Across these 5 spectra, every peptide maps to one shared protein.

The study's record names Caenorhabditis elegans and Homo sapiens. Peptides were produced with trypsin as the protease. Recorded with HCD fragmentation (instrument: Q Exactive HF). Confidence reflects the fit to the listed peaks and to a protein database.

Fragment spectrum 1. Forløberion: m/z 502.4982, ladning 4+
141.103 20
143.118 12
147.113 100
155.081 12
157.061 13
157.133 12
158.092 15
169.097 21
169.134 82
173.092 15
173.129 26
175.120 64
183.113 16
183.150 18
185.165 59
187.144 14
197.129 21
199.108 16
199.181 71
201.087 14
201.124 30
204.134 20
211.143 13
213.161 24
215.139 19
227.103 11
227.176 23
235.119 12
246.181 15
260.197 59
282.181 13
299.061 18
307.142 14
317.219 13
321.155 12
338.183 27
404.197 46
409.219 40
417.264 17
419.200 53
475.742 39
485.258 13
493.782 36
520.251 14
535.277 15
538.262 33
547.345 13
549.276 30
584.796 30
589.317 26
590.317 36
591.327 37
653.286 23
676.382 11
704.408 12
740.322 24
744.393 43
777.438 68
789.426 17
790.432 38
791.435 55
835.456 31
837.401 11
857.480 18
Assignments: 175.120 = y1 +R; 338.183 = y2 +Y; 409.219 = y3 +A; 538.262 = y4 +E; 653.286 = y5 +D; 740.322 = y6 +S; 837.401 = b7; 419.200 = b7 2+; 475.742 = b8 2+ +L; 549.276 = b9 2+ +F; 584.796 = b10 2+ +A; 158.092 = y1-NH3; 321.155 = y2-NH3; 520.251 = y4-H2O
Best candidate: KTEM(ox)PPHLFAVSDEAYR, probability 0.99

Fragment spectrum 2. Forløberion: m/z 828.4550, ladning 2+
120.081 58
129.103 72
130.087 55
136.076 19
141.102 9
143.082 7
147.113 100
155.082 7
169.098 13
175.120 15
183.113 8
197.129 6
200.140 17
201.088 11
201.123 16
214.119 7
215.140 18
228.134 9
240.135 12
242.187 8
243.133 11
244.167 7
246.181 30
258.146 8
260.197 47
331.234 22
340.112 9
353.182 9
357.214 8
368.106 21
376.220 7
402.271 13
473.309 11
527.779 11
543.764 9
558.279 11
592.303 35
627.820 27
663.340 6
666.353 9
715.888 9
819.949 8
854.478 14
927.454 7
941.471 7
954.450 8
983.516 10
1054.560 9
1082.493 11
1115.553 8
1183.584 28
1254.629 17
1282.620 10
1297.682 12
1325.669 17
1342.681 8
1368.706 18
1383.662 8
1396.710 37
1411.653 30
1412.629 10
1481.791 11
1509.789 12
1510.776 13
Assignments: 147.113 = y1 +K; 260.197 = y2 +L; 331.234 = y3 +A; 402.271 = y4 +A; 473.309 = y5 +A; 243.133 = b2 +EI; 854.478 = b7; 983.516 = b8 +E; 1054.560 = b9 +A; 527.779 = b9 2+; 1183.584 = b10 +E; 592.303 = b10 2+; 1254.629 = b11 +A; 627.820 = b11 2+; 1325.669 = b12 +A; 663.340 = b12 2+; 1396.710 = b13 +A; 1509.789 = b14 +L; 129.103 = y1-H2O; 130.087 = y1-NH3; 242.187 = y2-H2O; 353.182 = b3-H2O; 215.140 = a2; 1297.682 = a12; 1368.706 = a13; 1481.791 = a14; 819.949 = parent-NH3 2+; 143.082 = AA internal; 200.140 = QV-CO internal; 201.088 = EA internal; 214.119 = AAA internal; 228.134 = QV internal
Best candidate: EIQVRLDEAEAAALK, probability 0.99

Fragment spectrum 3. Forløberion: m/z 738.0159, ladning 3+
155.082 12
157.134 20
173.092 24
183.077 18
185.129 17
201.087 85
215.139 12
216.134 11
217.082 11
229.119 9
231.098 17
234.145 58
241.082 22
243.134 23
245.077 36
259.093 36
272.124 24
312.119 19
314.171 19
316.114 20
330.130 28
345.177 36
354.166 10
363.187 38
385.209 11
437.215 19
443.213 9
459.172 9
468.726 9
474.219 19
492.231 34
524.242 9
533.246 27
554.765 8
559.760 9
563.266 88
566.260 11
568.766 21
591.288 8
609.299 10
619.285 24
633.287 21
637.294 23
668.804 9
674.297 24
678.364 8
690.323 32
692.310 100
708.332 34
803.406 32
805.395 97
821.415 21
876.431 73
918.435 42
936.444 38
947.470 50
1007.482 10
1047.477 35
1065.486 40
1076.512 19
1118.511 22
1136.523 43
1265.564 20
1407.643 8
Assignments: 234.145 = y2 +SK; 363.187 = y3 +E; 492.231 = y4 +E; 563.266 = y5 +A; 692.310 = y6 +E; 805.395 = y7 +L; 876.431 = y8 +A; 947.470 = y9 +A; 1076.512 = y10 +E; 259.093 = b2 +EE; 637.294 = b5 +LQH; 708.332 = b6 +A; 821.415 = b7 +L; 936.444 = b8 +D; 468.726 = b8 2+; 1065.486 = b9 +E; 533.246 = b9 2+; 1136.523 = b10 +A; 568.766 = b10 2+; 1265.564 = b11 +E; 633.287 = b11 2+; 668.804 = b12 2+ +A; 1407.643 = b13 +A; 216.134 = y2-H2O; 345.177 = y3-H2O; 173.092 = y3-H2O 2+; 474.219 = y4-H2O; 674.297 = y6-H2O; 241.082 = b2-H2O; 354.166 = b3-H2O; 619.285 = b5-H2O; 690.323 = b6-H2O; 803.406 = b7-H2O; 918.435 = b8-H2O; 1047.477 = b9-H2O; 524.242 = b9-H2O 2+; 1118.511 = b10-H2O; 559.760 = b10-H2O 2+; 231.098 = a2; 609.299 = a5; 157.134 = AL-CO internal; 183.077 = EA-H2O internal; 185.129 = AL internal; 201.087 = EA internal; 215.139 = EL-CO internal; 217.082 = ES internal; 229.119 = LD internal; 243.134 = EL internal; 245.077 = DE internal; 272.124 = AEA internal; 312.119 = EAE-H2O internal; 314.171 = ALE internal; 316.114 = DEA internal; 330.130 = EAE internal; 385.209 = EAAL internal; 437.215 = HALD internal; 443.213 = LEAE internal; 459.172 = EAEE internal
Best candidate: EELQHALDEAEAALEAEESK, probability 0.99

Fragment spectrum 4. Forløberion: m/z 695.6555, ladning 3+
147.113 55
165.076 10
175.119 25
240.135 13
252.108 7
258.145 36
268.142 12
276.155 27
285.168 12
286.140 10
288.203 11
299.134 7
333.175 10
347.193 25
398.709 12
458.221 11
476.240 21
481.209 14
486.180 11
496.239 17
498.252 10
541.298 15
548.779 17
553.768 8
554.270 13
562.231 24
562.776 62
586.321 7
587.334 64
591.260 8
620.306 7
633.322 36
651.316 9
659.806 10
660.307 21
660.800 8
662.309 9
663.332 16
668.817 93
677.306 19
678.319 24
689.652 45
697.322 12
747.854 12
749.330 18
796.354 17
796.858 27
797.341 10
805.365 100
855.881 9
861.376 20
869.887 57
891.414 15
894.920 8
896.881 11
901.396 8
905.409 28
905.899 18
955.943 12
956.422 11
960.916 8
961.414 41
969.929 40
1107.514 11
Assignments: 147.113 = y1 +K; 276.155 = y2 +E; 347.193 = y3 +A; 476.240 = y4 +E; 591.260 = y5 +D; 749.330 = y7 +GT; 961.414 = y9 +PD; 481.209 = y9 2+; 285.168 = b2 +QR; 398.709 = b6 2+; 498.252 = b8 2+ +QA; 562.776 = b9 2+ +E; 668.817 = b11 2+ +PD; 697.322 = b12 2+ +G; 747.854 = b13 2+ +T; 805.365 = b14 2+ +D; 869.887 = b15 2+ +E; 905.409 = b16 2+ +A; 969.929 = b17 2+ +E; 258.145 = y2-H2O; 458.221 = y4-H2O; 268.142 = b2-NH3; 1107.514 = b9-NH3; 553.768 = b9-H2O 2+; 554.270 = b9-NH3 2+; 659.806 = b11-H2O 2+; 660.307 = b11-NH3 2+; 796.354 = b14-H2O 2+; 796.858 = b14-NH3 2+; 861.376 = b15-NH3 2+; 896.881 = b16-NH3 2+; 960.916 = b17-H2O 2+; 689.652 = parent-H2O 3+
Best candidate: QRPREEQAEPDGTDEAEK, probability 0.99

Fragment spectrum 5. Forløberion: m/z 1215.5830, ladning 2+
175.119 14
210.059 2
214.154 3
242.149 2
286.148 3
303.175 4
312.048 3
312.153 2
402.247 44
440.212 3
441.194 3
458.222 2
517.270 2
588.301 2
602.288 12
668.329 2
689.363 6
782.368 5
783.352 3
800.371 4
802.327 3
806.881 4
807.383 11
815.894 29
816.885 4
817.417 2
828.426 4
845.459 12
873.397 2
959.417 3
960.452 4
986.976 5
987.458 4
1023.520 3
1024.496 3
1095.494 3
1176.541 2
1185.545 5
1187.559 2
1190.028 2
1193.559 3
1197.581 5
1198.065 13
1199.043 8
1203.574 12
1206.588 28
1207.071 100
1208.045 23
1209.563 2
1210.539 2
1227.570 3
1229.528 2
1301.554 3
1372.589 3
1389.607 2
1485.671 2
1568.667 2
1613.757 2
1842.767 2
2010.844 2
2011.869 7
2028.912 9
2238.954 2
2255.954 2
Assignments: 175.119 = y1 +R; 303.175 = y2 +Q; 402.247 = y3 +V; 517.270 = y4 +D; 588.301 = y5 +A; 689.363 = y6 +T; 845.459 = y7 +R; 1203.574 = y10 +NED; 602.288 = y10 2+; 815.894 = y14 2+; 873.397 = y15 2+ +D; 986.976 = y17 2+ +LN; 242.149 = b2 +QL; 458.222 = b4 +SE; 800.371 = b7 +LND; 1227.570 = b11; 2028.912 = b18; 286.148 = y2-NH3; 828.426 = y7-NH3; 1185.545 = y10-H2O; 1301.554 = y11-NH3; 1372.589 = y12-NH3; 1485.671 = y13-NH3; 1613.757 = y14-NH3; 806.881 = y14-H2O 2+; 807.383 = y14-NH3 2+; 312.153 = b3-NH3; 440.212 = b4-H2O; 441.194 = b4-NH3; 668.329 = b6-NH3; 782.368 = b7-H2O; 783.352 = b7-NH3; 1023.520 = b9-H2O; 1024.496 = b9-NH3; 1209.563 = b11-H2O; 1210.539 = b11-NH3; 1568.667 = b14-NH3; 2011.869 = b18-NH3; 214.154 = a2; 1206.588 = parent-H2O 2+; 1207.071 = parent-NH3 2+
Best candidate: QLSELNDQLADNEDRTADVQR, probability 0.99

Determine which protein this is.
Myosin-4 (unc-54, P02566, Caenorhabditis elegans).